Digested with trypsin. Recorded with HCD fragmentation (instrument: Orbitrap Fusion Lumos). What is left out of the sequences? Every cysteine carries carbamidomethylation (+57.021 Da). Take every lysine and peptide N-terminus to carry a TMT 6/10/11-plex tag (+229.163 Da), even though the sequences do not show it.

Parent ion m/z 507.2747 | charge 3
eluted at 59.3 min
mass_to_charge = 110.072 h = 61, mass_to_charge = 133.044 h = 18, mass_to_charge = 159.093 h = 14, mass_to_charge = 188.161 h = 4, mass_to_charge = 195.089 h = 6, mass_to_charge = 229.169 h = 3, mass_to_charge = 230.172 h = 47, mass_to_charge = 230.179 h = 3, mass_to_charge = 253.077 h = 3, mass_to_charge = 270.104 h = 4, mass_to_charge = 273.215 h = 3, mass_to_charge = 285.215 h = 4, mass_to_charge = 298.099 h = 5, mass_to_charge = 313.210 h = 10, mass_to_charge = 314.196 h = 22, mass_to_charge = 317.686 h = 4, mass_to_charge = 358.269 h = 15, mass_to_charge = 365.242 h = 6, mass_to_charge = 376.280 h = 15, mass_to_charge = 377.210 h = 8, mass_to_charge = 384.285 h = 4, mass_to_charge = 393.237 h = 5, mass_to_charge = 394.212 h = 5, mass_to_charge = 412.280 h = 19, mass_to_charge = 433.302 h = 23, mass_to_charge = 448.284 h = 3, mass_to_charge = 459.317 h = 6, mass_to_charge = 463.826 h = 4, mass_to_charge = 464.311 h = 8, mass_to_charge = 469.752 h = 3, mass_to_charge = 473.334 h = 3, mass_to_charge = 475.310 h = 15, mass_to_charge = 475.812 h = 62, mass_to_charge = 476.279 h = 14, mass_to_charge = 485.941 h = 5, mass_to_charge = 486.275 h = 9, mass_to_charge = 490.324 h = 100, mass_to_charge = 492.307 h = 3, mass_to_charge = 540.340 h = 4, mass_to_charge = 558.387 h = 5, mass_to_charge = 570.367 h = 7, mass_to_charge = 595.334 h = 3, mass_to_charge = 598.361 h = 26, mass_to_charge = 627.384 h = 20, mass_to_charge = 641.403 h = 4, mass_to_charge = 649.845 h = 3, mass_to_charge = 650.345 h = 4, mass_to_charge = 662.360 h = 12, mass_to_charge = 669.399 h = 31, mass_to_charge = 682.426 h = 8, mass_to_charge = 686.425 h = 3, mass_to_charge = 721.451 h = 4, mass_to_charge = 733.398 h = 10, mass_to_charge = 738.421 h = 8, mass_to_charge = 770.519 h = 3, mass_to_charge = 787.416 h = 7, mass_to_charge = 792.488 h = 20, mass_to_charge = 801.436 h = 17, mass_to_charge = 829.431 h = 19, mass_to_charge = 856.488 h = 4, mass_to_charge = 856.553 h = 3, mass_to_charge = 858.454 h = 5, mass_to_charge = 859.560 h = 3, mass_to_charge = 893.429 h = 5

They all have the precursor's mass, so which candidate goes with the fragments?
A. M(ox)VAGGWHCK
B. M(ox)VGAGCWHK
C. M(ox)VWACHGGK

C. b and y ion matches: 3 for A, 3 for B and 13 for C.

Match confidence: secure, 99%
Ion assignments:
- 376.280: y1
- 433.302: y2
- 490.324: y3
- 627.384: y4
- 314.196: y4++
- 787.416: y5
- 394.212: y5++
- 858.454: y6
- 377.210: b1
- 476.279: b2
- 662.360: b3
- 733.398: b4
- 893.429: b5
- 358.269: y1-H2O
- 412.280: b2-CH4SO
- 598.361: b3-CH4SO
- 669.399: b4-CH4SO
- 829.431: b5-CH4SO
- 448.284: a2
- 485.941: precursor-CH4SO+++
- 195.089: internal-HG
- 270.104: internal-CH-CO
- 298.099: internal-CH
- 110.072: imm(H)
- 133.044: imm(C(cam))
- 159.093: imm(W)
- 230.172: tag ion